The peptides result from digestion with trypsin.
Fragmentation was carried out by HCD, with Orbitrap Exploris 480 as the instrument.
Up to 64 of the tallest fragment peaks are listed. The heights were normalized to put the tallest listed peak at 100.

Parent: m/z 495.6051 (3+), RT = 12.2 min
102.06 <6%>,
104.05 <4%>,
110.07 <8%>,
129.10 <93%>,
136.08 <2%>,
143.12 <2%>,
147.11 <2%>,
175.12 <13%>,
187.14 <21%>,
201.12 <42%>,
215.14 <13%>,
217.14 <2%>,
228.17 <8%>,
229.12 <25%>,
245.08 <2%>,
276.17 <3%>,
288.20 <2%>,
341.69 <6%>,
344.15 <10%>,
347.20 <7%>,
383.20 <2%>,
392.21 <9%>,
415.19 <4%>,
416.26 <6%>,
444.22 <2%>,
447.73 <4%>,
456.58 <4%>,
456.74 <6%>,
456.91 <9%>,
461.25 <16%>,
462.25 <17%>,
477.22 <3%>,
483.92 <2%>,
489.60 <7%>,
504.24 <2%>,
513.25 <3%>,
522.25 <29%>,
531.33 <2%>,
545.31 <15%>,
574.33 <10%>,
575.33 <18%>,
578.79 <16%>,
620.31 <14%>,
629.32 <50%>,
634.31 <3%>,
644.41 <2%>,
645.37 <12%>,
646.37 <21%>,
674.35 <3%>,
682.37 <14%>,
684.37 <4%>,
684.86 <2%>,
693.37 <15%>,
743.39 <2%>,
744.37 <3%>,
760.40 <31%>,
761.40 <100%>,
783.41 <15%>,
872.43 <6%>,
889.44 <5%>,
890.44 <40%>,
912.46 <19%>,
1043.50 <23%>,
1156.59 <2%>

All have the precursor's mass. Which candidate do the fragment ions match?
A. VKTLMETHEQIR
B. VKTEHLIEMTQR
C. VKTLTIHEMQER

Choice A, VKTLMETHEQIR.

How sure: firm
Identified fragments:
175.12  y1
288.20  y2
416.26  y3
545.31  y4
682.37  y5
341.69  y5^2+
783.41  y6
392.21  y6^2+
912.46  y7
456.74  y7^2+
1043.50  y8
522.25  y8^2+
1156.59  y9
578.79  y9^2+
629.32  y10^2+
693.37  y11^2+
228.17  b2
447.73  y7-18^2+
513.25  y8-18^2+
620.31  y10-18^2+
684.86  y11-17^2+
489.60  parent-18^3+
102.06  immonium E
104.05  immonium M
110.07  immonium H
Further peaks fit a co-eluting peptide: VEDALNATR, charge 2, m/z 494.76; its peaks: b2 229.12, y2 276.17, b3 344.15, y3 347.20, b4 415.19, y4 461.25, y5 574.33, y6 645.37, y7 760.40, y8 889.44